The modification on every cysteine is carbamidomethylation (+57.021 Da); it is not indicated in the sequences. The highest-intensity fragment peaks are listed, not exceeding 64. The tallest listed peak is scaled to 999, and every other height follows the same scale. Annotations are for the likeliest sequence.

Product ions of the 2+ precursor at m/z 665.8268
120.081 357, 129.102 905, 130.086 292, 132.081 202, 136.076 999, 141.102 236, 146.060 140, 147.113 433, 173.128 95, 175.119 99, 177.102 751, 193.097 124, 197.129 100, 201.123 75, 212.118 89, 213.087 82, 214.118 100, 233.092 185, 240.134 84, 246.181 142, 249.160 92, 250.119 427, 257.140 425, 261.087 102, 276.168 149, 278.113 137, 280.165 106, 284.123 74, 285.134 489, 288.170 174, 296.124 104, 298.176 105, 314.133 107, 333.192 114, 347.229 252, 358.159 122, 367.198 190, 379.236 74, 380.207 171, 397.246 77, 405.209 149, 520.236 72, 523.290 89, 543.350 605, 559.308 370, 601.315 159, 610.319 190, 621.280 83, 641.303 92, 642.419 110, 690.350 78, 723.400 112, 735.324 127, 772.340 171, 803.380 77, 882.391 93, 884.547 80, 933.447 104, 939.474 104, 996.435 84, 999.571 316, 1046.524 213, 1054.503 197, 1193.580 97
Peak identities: 147.113 (y1) | 246.181 (y2) | 347.229 (y3) | 559.308 (y5) | 690.350 (y6) | 1046.524 (y9) | 1193.580 (y10) | 285.134 (b2) | 641.303 (b5) | 772.340 (b6) | 129.102 (y1-H2O) | 130.086 (y1-NH3) | 380.207 (b3-H2O) | 257.140 (a2) | 296.124 (internal PDT-H2O) | 314.133 (internal PDT) | 120.081 (imm(F))
ID: HFLDQMPDTVK
Certainty: 99%
Precursor error: +0.2 ppm | Share of listed intensity explained: 37% | Cleavages seen: 7 of 10 | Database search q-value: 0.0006 | Measured neutral mass: 1329.639 Da

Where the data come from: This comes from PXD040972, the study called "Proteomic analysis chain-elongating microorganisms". Conditions of this sample: organism: Clostridium kluyveri-dominated enrichment culture; material: cell pellet; medium: mineral medium. The protein sample was treated with trypsin for digestion. Setup: Q Exactive, HCD.